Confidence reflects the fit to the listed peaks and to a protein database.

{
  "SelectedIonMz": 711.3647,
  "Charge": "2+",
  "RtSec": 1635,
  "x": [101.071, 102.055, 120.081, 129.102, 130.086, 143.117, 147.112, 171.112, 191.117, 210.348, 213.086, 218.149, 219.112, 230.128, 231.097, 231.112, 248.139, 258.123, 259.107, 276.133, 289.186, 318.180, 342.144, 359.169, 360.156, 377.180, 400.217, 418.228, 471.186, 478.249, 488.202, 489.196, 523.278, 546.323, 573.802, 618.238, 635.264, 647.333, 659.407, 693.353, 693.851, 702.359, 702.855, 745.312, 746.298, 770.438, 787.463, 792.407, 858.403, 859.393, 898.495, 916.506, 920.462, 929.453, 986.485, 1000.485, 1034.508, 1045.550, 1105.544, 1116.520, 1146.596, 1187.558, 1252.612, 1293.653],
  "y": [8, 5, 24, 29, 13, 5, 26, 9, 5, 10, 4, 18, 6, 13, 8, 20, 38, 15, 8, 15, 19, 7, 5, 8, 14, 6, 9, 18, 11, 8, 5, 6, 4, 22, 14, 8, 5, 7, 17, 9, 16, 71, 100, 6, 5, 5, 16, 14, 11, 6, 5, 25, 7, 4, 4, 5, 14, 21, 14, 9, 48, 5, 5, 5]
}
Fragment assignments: 147.112 = y1+ +K, 218.149 = y2+ +A, 289.186 = y3+ +A, 418.228 = y4+ +E, 546.323 = y5+ +K, 659.407 = y6+ +L, 787.463 = y7+ +Q, 916.506 = y8+ +E, 1045.550 = y9+ +E, 523.278 = y9++, 1146.596 = y10+ +T, 573.802 = y10++, 1293.653 = y11+ +F, 647.333 = y11++, 276.133 = b2+ +QF, 377.180 = b3+ +T, 635.264 = b5+ +EE, 129.102 = y1-H2O+, 130.086 = y1-NH3+, 400.217 = y4-H2O+, 770.438 = y7-NH3+, 898.495 = y8-H2O+, 258.123 = b2-H2O+, 259.107 = b2-NH3+, 359.169 = b3-H2O+, 360.156 = b3-NH3+, 489.196 = b4-NH3+, 618.238 = b5-NH3+, 745.312 = b6-H2O+, 746.298 = b6-NH3+, 858.403 = b7-H2O+, 986.485 = b8-H2O+, 1116.520 = b9-NH3+, 1187.558 = b10-NH3+, 101.071 = a1+, 248.139 = a2+, 702.359 = parent-H2O++, 702.855 = parent-NH3++, 213.086 = int TE-H2O, 231.097 = int TE, 102.055 = immonium E, 120.081 = immonium F
Shortlist:
1. QFTEEQLKEAAK (confident)
Modified residues: none
Molecular formula: C62H100N16O22
Calculated mass: 1420.7198 Da
Bond coverage: 11 of 11
Neutral mass: 1420.715 Da
Residues whose order the peaks leave open: none

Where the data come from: This one is from Actinia fragacea. Experimental condition: material: nematocysts; extract: SDT buffer protein extract, trypsin digest. Proteins were cut into peptides with trypsin. Acquired on Q Exactive HF.